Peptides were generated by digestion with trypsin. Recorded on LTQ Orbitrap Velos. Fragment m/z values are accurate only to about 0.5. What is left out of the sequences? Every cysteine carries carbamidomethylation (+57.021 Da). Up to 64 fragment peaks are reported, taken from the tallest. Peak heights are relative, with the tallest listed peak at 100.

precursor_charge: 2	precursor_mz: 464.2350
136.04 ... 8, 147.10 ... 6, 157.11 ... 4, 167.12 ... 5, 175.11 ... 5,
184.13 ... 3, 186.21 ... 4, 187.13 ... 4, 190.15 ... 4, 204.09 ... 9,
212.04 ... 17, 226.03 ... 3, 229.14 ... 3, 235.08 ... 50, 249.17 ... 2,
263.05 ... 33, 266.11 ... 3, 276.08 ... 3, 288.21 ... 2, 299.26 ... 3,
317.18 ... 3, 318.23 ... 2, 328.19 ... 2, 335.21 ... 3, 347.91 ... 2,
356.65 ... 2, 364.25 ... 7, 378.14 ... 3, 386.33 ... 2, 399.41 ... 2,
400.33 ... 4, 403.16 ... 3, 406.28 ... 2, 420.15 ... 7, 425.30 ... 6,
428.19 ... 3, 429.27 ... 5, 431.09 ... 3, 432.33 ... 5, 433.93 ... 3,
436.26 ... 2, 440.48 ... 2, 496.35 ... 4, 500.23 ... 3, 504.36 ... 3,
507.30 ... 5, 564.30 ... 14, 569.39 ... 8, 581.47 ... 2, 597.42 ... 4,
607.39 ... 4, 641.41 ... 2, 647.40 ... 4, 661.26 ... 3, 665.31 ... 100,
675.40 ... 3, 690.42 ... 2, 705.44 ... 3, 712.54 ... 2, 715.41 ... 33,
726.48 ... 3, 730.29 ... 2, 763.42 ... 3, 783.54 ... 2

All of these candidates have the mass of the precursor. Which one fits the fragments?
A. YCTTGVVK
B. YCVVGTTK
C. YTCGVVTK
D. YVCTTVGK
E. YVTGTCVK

It is E, YVTGTCVK. Matched b and y ions per candidate: 2 for A, 3 for B, 3 for C, 4 for D and 7 for E.

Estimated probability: 98%
Peak annotations: y1 at 147.10 | y2-NH3 at 229.14 | a2 at 235.08 | b2 at 263.05 | b3 at 364.25 | b4-H2O at 403.16 | y3 at 406.28 | y4 at 507.30 | y5 at 564.30 | y6-H2O at 647.40 | y6 at 665.31 | b7-H2O at 763.42